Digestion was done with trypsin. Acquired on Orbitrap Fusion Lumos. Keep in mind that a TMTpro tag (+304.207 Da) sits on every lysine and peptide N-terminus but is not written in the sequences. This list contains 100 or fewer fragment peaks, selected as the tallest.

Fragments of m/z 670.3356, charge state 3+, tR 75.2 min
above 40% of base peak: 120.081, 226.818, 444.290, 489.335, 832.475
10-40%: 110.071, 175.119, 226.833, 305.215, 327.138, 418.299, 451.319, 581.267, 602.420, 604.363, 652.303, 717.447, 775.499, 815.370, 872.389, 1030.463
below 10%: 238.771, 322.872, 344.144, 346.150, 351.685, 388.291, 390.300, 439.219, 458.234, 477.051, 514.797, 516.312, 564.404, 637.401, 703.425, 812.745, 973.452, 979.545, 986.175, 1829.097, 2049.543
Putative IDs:
  IAIDDFGTGYANYER (confident, 99%)
Matched intensity: 49%
Backbone bonds with an ion: 12 of 14
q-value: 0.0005
Ion assignments:
ion	m/z
Imm-F	120.081
y_1	175.119
whole tag	305.215
internal-IDD	344.144
a_1	390.300
b_1	418.299
b_2	489.335
y_4	581.267
b_3	602.420
y_5	652.303
b_4	717.447
y_6	815.370
b_5	832.475
y_7	872.389
y_8	973.452
b_6	979.545
y_9	1030.463